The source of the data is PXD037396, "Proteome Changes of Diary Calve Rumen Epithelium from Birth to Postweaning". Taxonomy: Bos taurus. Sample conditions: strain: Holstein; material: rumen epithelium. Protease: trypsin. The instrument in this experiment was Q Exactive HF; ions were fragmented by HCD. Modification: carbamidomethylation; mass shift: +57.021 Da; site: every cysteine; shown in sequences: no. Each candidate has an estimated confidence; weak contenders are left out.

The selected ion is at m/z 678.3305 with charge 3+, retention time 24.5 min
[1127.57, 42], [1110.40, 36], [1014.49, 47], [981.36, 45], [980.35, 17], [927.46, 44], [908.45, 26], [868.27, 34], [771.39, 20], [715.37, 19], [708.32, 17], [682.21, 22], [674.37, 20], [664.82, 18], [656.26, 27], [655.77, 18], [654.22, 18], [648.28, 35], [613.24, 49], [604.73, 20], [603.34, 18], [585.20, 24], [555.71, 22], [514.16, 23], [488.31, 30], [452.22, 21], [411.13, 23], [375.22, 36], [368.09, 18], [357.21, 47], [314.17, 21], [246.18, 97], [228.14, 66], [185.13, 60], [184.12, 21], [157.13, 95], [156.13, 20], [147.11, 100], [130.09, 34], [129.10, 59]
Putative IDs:
1) (pyro)-QDGPVPKPHSVSLSDTETR	60%
Precursor neutral mass: 2031.970 Da
Fragment annotation:
664.82  y12^2+
708.32  y6
908.45  y8
Likely co-fragmented peptide: VQISPDSGGLPER, 2+, precursor 677.85. Ions: b2 228.14, y7 715.37, y9 927.46, y10 1014.49, y11 1127.57